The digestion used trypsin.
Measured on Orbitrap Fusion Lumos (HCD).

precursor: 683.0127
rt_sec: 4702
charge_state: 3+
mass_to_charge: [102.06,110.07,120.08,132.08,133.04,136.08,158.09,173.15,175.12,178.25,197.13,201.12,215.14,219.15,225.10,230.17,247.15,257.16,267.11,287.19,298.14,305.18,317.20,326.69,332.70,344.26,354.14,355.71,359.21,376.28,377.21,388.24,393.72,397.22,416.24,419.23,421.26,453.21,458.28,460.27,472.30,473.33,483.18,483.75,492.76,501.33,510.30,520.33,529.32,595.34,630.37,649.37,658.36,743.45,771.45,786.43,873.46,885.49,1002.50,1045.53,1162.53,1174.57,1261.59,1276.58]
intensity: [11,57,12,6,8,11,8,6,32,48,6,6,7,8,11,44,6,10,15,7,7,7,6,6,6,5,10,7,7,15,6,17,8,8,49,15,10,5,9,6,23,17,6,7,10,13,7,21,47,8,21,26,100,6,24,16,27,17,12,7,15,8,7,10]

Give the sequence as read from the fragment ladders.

The precursor's neutral mass is 2046.016 Da, given m/z 683.0127 and charge 3+.

From the C-terminus, the y series, with water plus one proton (19.018) as its origin:
y1 175.12: +156.10 = R
y3 421.26: +246.14 = a gap that could be F + V
y4 520.33: +99.07 = V
y5 649.37: +129.04 = E
y6 786.43: +137.06 = H
y7 873.46: +87.03 = S
y8 1002.50: +129.04 = E
y9 1162.53: +160.03 = C(+57.02)
y10 1276.58: +114.05 = N
The last y ion falls 770.44 short of MH+, which corresponds to an open gap

Reading the b ions from the N-terminus, with a proton (1.007) as the start:
b1 287.19: +286.18 = G with the terminal +229.16
b2 416.24: +129.05 = E
b3 529.32: +113.08 = L/I
b4 658.36: +129.04 = E
b5 771.45: +113.09 = L/I
b6 885.49: +114.04 = N
b7 1045.53: +160.04 = C(+57.02)
b8 1174.57: +129.04 = E
b9 1261.59: +87.02 = S

Partial sequence: [TMT6plex]-GELELNC[Carbamidomethyl]ESHEV(246.14 Da)R. Any L could be I.

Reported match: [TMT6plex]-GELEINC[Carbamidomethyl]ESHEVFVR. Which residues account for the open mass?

246.14 Da is FV, whose residues add up to 246.137.
Peptide mass: 2046.004 Da (calculated).

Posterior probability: 99%
Annotated peaks: imm E (102.06) | imm H (110.07) | imm F (120.08) | imm C(cam) (133.04) | y1-NH3 (158.09) | y1 (175.12) | internal VF-CO (219.15) | internal SH (225.10) | cleaved tag (230.17) | internal VF (247.15) | y2-NH3 (257.16) | internal HE (267.11) | b1 (287.19) | internal ESH (354.14) | a2 (388.24) | y6 2+ (393.72) | b2 (416.24) | y3 (421.26) | internal SHEV (453.21) | internal ESHE (483.18) | a3 (501.33) | y4 (520.33) | b3 (529.32) | a4 (630.37) | y5 (649.37) | b4 (658.36) | a5 (743.45) | b5 (771.45) | y6 (786.43) | y7 (873.46) | b6 (885.49) | y8 (1002.50) | b7 (1045.53) | y9 (1162.53) | b8 (1174.57) | b9 (1261.59) | y10 (1276.58)